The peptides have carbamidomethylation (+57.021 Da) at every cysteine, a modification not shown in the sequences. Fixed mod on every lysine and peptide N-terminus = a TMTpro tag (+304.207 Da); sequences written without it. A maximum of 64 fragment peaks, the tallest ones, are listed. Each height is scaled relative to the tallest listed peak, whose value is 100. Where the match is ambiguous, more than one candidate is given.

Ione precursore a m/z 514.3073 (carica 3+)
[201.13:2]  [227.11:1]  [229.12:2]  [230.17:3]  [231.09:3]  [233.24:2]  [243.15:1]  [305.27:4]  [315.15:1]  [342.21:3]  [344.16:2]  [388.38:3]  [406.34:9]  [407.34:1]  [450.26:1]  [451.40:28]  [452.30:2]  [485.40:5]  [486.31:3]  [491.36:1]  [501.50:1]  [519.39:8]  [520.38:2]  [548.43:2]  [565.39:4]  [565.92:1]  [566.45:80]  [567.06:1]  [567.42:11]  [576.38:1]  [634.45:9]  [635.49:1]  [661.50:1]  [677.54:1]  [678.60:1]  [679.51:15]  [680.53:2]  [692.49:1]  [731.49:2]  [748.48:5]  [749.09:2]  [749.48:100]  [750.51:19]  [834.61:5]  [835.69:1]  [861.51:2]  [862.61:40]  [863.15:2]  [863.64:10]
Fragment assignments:
451.40 → y1 +K
566.45 → y2 +D
679.51 → y3 +I
406.34 → b1 +T
519.39 → b2 +I
634.45 → b3 +D
749.48 → b4 +D
862.61 → b5 +L
548.43 → y2-H2O
407.34 → b1 13C
452.30 → y1 13C
520.38 → b2 13C
635.49 → b3 13C
680.53 → y3 13C
750.51 → b4 13C
Candidate peptides:
1. TIDDLIDK (99%)
Elemental formula: C56[13C]14H119N11[15N]4O22; Monoisotopic mass: 1539.9005 Da; Error: -0.3 ppm; Explained intensity: 79%; Backbone bonds with an ion: 7 of 7; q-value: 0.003; Precursor neutral mass: 1539.900 Da; Termini: one end was not made by the enzyme; Residues the ladder does not order: none

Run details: The biological source of the sample is Homo sapiens. The digest was prepared with trypsin. MS instrument: Orbitrap Eclipse | fragmentation: HCD. Expect fragment mass errors of up to 0.5 m/z.